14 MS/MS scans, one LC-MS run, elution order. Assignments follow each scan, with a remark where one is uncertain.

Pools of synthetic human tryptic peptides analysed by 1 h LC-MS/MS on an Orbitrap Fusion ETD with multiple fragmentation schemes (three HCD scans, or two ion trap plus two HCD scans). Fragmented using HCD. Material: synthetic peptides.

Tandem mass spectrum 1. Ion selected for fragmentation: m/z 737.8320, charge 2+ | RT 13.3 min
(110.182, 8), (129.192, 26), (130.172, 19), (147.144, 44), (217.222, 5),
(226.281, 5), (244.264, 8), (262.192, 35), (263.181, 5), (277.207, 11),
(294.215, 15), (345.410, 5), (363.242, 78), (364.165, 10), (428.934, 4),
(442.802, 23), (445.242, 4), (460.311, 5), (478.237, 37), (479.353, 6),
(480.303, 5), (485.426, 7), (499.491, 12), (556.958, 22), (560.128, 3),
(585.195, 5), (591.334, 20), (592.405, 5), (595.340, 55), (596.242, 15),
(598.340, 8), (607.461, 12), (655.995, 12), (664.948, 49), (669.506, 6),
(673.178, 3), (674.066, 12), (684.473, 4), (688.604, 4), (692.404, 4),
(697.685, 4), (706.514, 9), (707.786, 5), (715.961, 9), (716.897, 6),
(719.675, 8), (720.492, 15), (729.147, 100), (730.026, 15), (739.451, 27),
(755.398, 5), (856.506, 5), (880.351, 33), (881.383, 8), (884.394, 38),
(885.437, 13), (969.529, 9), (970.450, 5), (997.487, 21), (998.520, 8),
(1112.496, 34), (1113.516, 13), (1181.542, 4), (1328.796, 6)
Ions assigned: 1112.496 = b9
Possible identities:
1. HRVSDC(cam)EIDTDK (60%)
2. anything else (40%)

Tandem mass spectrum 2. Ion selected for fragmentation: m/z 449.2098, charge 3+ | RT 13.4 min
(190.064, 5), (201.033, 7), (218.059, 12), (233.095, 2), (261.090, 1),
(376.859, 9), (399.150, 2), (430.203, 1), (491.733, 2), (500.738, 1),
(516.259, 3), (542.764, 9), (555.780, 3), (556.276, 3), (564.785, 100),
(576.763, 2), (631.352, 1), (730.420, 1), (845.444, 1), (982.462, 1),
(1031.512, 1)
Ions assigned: 631.352 = y5; 730.420 = y6; 845.444 = y7; 1031.512 = y9; 516.259 = y9(2+); 564.785 = y10(2+); 376.859 = y10(3+); 430.203 = y11(3+); 218.059 = b2; 555.780 = y10-18(2+); 556.276 = y10-17(2+); 190.064 = a2; 399.150 = int PGED
Possible identities:
1. GC(cam)PGEDVERAQK (90%)
Modified residues: carbamidomethylation on C2; Theoretical neutral mass: 1344.6092 Da; Matched intensity: 85%

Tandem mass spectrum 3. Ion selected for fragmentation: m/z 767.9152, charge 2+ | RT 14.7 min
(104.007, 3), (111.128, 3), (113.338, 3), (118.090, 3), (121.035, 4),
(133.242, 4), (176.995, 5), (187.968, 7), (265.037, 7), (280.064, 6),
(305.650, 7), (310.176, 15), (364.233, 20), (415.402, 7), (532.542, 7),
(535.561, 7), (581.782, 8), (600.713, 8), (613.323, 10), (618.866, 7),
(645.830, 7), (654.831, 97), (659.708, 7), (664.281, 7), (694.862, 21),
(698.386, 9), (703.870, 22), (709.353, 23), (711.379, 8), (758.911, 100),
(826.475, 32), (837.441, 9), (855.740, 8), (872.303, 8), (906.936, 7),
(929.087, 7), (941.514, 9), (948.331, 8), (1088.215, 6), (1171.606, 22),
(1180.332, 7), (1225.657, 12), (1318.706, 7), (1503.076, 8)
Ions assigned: 310.176 = y2; 698.386 = y5; 826.475 = y6; 941.514 = y7; 1171.606 = y9; 654.831 = y10(2+); 711.379 = y11(2+); 364.233 = b3; 709.353 = b6; 837.441 = b7; 1225.657 = b10; 613.323 = b10(2+); 694.862 = b11(2+); 645.830 = y10-18(2+); 758.911 = precursor-18(2+)
Possible identities:
1. IIHTEDKPYKYK (99%)
Modified residues: none; Theoretical neutral mass: 1533.8191 Da; Matched intensity: 67%

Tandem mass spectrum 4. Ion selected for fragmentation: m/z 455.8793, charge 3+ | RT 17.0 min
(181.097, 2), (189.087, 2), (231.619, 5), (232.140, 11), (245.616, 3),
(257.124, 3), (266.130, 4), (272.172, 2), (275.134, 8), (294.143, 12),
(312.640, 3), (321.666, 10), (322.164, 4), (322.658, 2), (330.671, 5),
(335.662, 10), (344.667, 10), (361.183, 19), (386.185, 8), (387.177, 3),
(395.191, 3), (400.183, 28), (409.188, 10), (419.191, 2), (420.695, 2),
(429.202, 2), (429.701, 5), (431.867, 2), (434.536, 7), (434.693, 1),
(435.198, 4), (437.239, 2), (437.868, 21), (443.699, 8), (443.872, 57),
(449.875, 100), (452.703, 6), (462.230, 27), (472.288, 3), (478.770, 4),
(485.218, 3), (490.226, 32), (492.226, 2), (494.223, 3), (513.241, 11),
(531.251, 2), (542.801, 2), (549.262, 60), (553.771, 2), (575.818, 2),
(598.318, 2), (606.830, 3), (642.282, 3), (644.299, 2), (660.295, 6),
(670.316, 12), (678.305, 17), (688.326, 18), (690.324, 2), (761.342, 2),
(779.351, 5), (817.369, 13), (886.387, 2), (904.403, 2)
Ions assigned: 232.140 = y2; 361.183 = y3; 181.097 = y3(2+); 462.230 = y4; 231.619 = y4(2+); 549.262 = y5; 275.134 = y5(2+); 678.305 = y6; 779.351 = y7; 419.191 = b3; 490.226 = b4; 245.616 = b4(2+); 294.143 = b5(2+); 688.326 = b6; 344.667 = b6(2+); 817.369 = b7; 409.188 = b7(2+); 904.403 = b8; 452.703 = b8(2+); 531.251 = y5-18; 266.130 = y5-18(2+); 660.295 = y6-18; 761.342 = y7-18; 429.701 = y8-18(2+); 670.316 = b6-18; 335.662 = b6-18(2+); 400.183 = b7-18(2+); 886.387 = b8-18; 443.699 = b8-18(2+); 494.223 = b9-18(2+); 449.875 = precursor-18(3+); 189.087 = int ST
Possible identities:
1. MRMAPTESTEGR (99%)
Modified residues: none; Theoretical neutral mass: 1364.6177 Da; Matched intensity: 71%

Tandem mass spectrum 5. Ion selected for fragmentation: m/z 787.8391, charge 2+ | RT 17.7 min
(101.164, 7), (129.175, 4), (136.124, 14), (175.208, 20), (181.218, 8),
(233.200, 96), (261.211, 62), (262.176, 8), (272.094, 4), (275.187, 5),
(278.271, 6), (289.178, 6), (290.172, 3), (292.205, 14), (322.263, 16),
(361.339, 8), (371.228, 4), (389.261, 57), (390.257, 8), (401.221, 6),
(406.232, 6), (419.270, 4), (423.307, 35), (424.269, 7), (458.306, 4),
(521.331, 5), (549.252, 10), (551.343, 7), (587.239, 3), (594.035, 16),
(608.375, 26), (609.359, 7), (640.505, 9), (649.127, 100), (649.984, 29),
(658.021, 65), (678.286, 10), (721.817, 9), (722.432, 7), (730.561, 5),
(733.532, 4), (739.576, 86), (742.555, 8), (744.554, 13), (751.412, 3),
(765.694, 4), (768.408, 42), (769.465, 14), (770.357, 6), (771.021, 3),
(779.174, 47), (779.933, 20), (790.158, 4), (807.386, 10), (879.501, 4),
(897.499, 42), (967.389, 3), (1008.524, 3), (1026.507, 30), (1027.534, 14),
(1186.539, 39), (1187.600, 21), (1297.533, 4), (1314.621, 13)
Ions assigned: 1297.533 = y10-17
Possible identities:
1. PYQC(cam)EEC(cam)GKTFR (60%)
2. anything else (40%)

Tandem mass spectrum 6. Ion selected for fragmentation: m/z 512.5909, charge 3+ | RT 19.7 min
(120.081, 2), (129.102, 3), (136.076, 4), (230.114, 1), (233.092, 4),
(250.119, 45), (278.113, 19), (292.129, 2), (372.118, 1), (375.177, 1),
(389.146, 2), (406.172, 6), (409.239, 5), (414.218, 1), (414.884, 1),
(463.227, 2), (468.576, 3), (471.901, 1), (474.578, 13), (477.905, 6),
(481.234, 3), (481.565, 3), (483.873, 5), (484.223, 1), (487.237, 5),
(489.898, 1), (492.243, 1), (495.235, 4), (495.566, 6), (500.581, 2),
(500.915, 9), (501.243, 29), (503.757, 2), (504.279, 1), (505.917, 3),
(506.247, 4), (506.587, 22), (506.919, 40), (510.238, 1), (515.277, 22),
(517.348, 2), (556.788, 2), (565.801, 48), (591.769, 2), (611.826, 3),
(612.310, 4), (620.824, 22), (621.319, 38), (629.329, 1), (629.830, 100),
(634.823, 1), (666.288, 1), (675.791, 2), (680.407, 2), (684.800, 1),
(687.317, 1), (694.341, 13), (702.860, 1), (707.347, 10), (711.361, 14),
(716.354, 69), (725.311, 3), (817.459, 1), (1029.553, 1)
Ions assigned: 517.348 = y4; 680.407 = y5; 817.459 = y6; 409.239 = y6(2+); 1029.553 = y8; 515.277 = y8(2+); 565.801 = y9(2+); 629.830 = y10(2+); 711.361 = y11(2+); 474.578 = y11(3+); 278.113 = b2; 406.172 = b3; 129.102 = y1-18; 620.824 = y10-18(2+); 621.319 = y10-17(2+); 389.146 = b3-17; 250.119 = a2; 506.587 = precursor-18(3+); 506.919 = precursor-17(3+); 230.114 = int QT; 292.129 = int YQ; 136.076 = imm(Y)
Possible identities:
1. NYQTPDHYTLRK (99%)
Modified residues: none; Theoretical neutral mass: 1534.7528 Da; Matched intensity: 65%

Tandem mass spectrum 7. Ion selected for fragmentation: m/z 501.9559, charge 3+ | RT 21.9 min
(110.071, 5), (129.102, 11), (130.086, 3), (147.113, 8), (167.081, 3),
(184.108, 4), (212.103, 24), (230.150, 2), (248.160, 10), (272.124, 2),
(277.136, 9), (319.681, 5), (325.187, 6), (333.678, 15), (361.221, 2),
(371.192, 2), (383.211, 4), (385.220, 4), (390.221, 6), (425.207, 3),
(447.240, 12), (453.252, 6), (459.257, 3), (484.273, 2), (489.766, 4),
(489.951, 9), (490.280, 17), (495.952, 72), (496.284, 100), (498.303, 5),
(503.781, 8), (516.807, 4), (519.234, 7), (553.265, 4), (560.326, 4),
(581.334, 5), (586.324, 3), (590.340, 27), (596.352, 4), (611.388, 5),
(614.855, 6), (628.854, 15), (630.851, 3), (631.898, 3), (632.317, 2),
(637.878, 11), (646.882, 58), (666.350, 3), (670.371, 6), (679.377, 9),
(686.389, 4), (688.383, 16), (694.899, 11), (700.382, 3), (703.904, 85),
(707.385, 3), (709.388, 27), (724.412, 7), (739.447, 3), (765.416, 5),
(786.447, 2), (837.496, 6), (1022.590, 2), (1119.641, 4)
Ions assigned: 147.113 = y1; 248.160 = y2; 385.220 = y3; 498.303 = y4; 611.388 = y5; 739.447 = y6; 516.807 = y8(2+); 590.340 = y9(2+); 646.882 = y10(2+); 703.904 = y11(2+); 212.103 = b2; 325.187 = b3; 765.416 = b6; 383.211 = b6(2+); 447.240 = b7(2+); 503.781 = b8(2+); 1119.641 = b9; 560.326 = b9(2+); 628.854 = b10(2+); 679.377 = b11(2+); 129.102 = y1-18; 130.086 = y1-17; 230.150 = y2-18; 361.221 = y6-18(2+); 581.334 = y9-18(2+); 637.878 = y10-18(2+); 694.899 = y11-18(2+); 670.371 = b11-18(2+); 184.108 = a2; 495.952 = precursor-18(3+); 496.284 = precursor-17(3+); 110.071 = imm(H)
Possible identities:
1. PNLFRHQIIHTK (99%)
Modified residues: none; Theoretical neutral mass: 1502.8470 Da; Matched intensity: 73%

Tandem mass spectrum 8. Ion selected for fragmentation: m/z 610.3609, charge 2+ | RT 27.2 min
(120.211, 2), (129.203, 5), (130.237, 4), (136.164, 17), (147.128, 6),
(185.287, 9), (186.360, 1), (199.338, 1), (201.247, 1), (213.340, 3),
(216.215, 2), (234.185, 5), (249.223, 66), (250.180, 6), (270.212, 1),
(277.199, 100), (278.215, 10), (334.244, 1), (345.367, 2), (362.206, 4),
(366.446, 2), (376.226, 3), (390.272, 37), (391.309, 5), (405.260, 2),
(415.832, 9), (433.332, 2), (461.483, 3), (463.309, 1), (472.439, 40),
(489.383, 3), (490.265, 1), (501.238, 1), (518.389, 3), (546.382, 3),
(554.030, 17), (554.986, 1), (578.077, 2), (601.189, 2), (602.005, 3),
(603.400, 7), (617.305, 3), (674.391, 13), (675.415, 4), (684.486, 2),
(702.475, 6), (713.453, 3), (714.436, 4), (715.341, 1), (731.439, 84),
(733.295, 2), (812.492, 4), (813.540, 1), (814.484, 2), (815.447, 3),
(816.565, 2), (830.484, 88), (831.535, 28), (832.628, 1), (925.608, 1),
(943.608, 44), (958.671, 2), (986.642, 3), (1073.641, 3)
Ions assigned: 362.206 = y4; 674.391 = y7; 830.484 = y9
Possible identities:
1. LYIVGGVRGASK (90%)
Modified residues: none; Theoretical neutral mass: 1218.7085 Da; Matched intensity: 15%

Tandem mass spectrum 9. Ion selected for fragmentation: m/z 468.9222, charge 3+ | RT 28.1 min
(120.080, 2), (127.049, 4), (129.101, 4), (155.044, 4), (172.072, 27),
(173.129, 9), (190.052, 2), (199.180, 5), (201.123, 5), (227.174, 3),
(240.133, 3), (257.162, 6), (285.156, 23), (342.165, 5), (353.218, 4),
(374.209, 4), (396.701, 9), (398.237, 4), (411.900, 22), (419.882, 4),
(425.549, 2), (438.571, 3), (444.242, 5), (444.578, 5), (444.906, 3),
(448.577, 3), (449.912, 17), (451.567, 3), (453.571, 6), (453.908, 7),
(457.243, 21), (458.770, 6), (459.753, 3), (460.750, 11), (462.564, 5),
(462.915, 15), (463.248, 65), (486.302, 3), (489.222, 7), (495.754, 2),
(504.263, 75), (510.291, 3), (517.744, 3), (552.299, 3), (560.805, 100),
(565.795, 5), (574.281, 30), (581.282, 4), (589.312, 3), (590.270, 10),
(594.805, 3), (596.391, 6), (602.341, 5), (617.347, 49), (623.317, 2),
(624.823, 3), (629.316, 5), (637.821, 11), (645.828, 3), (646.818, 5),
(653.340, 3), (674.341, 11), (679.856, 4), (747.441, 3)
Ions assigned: 489.222 = y4; 396.701 = y6(2+); 460.750 = y7(2+); 504.263 = y8(2+); 560.805 = y9(2+); 374.209 = y9(3+); 617.347 = y10(2+); 411.900 = y10(3+); 449.912 = y11(3+); 172.072 = b2; 285.156 = b3; 398.237 = b4; 458.770 = b8(2+); 495.754 = y8-17(2+); 155.044 = b2-17; 257.162 = a3; 462.915 = precursor-18(3+); 463.248 = precursor-17(3+); 173.129 = int LS-28; 199.180 = int LL-28; 201.123 = int LS; 227.174 = int LL; 120.080 = imm(F)
Possible identities:
1. GNLLSKFRPGC(cam)R (99%)
Modified residues: carbamidomethylation on C11; Theoretical neutral mass: 1403.7456 Da; Matched intensity: 68%

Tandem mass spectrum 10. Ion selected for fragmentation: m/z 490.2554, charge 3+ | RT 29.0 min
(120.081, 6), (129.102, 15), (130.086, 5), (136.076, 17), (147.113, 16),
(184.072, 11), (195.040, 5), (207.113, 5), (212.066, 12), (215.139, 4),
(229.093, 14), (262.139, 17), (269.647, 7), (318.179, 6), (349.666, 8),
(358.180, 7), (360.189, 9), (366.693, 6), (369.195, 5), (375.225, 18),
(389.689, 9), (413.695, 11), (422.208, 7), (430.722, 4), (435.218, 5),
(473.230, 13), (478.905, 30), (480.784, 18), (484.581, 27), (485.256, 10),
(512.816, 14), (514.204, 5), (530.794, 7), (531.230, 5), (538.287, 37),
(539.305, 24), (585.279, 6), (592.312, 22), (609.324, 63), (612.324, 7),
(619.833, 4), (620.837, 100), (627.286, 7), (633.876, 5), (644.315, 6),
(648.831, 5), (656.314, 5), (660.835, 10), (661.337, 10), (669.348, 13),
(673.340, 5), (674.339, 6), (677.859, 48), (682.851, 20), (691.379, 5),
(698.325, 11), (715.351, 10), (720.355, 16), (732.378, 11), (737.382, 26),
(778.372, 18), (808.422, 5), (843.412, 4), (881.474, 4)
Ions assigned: 147.113 = y1; 262.139 = y2; 375.225 = y3; 538.287 = y4; 269.647 = y4(2+); 609.324 = y5; 737.382 = y6; 369.195 = y6(2+); 808.422 = y7; 539.305 = y9(2+); 620.837 = y10(2+); 677.859 = y11(2+); 229.093 = b2; 661.337 = b5; 732.378 = b6; 366.693 = b6(2+); 430.722 = b7(2+); 129.102 = y1-18; 130.086 = y1-17; 720.355 = y6-17; 360.189 = y6-18(2+); 530.794 = y9-17(2+); 612.324 = y10-17(2+); 669.348 = y11-17(2+); 212.066 = b2-17; 531.230 = b4-17; 644.315 = b5-17; 715.351 = b6-17; 358.180 = b6-17(2+); 843.412 = b7-17; 422.208 = b7-17(2+); 484.581 = precursor-17(3+); 136.076 = imm(Y)
Possible identities:
1. NNYRLAQAYLDK (99%)
Modified residues: none; Theoretical neutral mass: 1467.7470 Da; Matched intensity: 66%

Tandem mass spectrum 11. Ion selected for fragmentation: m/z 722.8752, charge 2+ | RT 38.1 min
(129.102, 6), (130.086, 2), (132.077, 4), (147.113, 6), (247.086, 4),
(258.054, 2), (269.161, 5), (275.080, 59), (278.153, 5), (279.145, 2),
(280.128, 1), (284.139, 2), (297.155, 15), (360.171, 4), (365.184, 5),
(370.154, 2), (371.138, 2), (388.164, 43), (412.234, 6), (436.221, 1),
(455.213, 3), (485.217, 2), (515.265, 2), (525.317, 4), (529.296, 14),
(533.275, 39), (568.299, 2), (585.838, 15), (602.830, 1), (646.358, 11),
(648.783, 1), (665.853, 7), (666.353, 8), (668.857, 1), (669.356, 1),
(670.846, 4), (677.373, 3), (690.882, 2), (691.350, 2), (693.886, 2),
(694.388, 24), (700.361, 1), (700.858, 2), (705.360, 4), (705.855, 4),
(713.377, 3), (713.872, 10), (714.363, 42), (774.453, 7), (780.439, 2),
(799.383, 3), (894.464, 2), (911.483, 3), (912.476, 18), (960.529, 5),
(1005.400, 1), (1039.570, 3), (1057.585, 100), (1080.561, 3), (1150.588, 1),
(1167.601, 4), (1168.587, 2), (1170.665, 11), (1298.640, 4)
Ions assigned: 147.113 = y1; 278.153 = y2; 365.184 = y3; 436.221 = y4; 533.275 = y5; 646.358 = y6; 774.453 = y7; 960.529 = y8; 1057.585 = y9; 529.296 = y9(2+); 1170.665 = y10; 585.838 = y10(2+); 665.853 = y11(2+); 275.080 = b2; 388.164 = b3; 485.217 = b4; 799.383 = b6; 912.476 = b7; 1080.561 = b9; 1167.601 = b10; 1298.640 = b11; 129.102 = y1-18; 130.086 = y1-17; 515.265 = y5-18; 1039.570 = y9-18; 258.054 = b2-17; 370.154 = b3-18; 371.138 = b3-17; 894.464 = b7-18; 247.086 = a2; 360.171 = a3; 713.872 = precursor-18(2+); 714.363 = precursor-17(2+); 284.139 = int PW; 412.234 = int PWK; 525.317 = int LPWK; 666.353 = y11(2+) isotope
Possible identities:
1. NC(cam)LPWKIPASMK (99%)
Modified residues: carbamidomethylation on C2; Theoretical neutral mass: 1443.7367 Da; Matched intensity: 83%

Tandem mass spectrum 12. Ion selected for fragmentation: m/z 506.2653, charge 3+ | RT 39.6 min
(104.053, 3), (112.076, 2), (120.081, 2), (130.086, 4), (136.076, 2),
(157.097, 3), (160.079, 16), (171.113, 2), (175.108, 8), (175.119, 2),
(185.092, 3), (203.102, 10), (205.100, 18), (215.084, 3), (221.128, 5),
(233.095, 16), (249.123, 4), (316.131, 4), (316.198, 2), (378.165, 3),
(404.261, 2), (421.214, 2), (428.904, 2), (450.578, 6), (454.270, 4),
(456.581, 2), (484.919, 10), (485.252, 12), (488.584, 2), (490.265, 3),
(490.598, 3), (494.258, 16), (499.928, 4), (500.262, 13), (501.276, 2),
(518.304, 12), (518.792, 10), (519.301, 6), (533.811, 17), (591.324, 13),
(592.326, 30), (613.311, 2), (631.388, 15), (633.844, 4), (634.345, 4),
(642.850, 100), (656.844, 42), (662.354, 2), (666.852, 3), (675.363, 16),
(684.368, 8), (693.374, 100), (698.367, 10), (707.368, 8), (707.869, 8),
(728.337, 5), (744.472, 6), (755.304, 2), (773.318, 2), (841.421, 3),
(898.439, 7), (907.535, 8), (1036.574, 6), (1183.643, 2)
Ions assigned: 404.261 = y3; 518.304 = y4; 631.388 = y5; 316.198 = y5(2+); 744.472 = y6; 907.535 = y7; 454.270 = y7(2+); 1036.574 = y8; 518.792 = y8(2+); 1183.643 = y9; 592.326 = y9(2+); 642.850 = y10(2+); 428.904 = y10(3+); 693.374 = y11(2+); 233.095 = b2; 773.318 = b6; 130.086 = y1-17; 501.276 = y4-17; 633.844 = y10-18(2+); 684.368 = y11-18(2+); 215.084 = b2-18; 316.131 = b3-18; 755.304 = b6-18; 205.100 = a2; 500.262 = precursor-18(3+); 175.108 = int TT-28; 185.092 = int TT-18; 203.102 = int TT; 221.128 = int TF-28; 249.123 = int TF; 378.165 = int TFE; 104.053 = imm(M); 120.081 = imm(F); 136.076 = imm(Y); 634.345 = y10-18(2+) isotope
Possible identities:
1. MTTFEYLINTRK (99%)
Modified residues: none; Theoretical neutral mass: 1515.7755 Da; Matched intensity: 65%

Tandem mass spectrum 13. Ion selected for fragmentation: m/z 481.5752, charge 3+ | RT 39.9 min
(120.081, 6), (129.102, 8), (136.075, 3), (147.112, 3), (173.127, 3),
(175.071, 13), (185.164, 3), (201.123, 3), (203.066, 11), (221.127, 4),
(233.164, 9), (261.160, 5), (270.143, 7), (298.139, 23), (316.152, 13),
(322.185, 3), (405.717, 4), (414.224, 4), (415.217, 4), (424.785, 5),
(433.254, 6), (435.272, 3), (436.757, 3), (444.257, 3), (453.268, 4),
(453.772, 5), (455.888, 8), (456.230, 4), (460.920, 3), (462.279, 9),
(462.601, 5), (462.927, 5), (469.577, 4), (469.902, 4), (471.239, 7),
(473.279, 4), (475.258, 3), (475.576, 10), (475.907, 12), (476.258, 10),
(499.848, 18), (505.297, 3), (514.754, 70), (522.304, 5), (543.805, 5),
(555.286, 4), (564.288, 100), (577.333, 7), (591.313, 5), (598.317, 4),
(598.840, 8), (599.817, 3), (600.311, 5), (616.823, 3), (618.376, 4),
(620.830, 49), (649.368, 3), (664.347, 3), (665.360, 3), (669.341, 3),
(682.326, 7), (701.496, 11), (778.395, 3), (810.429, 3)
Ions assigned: 322.185 = y2; 435.272 = y3; 522.304 = y4; 682.326 = y5; 810.429 = y6; 405.717 = y6(2+); 471.239 = y7(2+); 514.754 = y8(2+); 564.288 = y9(2+); 620.830 = y10(2+); 414.224 = y10(3+); 664.347 = y11(2+); 203.066 = b2; 316.152 = b3; 415.217 = b4; 555.286 = y9-18(2+); 298.139 = b3-18; 175.071 = a2; 475.576 = precursor-18(3+); 173.127 = int SL-28; 201.123 = int SL; 233.164 = int LF-28; 261.160 = int LF; 120.081 = imm(F); 475.907 = precursor-18(3+) isotope
Possible identities:
1. DSLVSMKC(cam)SLFR (99%)
Modified residues: carbamidomethylation on C8; Theoretical neutral mass: 1441.7058 Da; Matched intensity: 65%

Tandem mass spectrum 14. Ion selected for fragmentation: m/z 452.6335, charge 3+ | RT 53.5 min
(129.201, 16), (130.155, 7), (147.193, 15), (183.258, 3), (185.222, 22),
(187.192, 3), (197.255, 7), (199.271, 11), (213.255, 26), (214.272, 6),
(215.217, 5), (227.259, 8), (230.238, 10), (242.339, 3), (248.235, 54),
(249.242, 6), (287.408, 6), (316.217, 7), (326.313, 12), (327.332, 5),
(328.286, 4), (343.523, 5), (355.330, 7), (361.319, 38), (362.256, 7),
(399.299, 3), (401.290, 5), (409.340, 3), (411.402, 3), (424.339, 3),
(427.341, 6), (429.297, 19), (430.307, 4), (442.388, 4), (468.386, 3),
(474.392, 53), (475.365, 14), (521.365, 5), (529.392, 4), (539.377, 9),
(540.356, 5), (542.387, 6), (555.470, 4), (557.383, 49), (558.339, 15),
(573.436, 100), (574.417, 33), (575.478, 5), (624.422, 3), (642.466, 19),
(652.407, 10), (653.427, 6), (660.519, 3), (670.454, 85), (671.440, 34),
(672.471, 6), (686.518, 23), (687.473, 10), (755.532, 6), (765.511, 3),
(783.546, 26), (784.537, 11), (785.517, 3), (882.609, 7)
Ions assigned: 652.407 = b6-18
Possible identities:
1. KILSDLIVLITK (60%)
2. anything else (40%)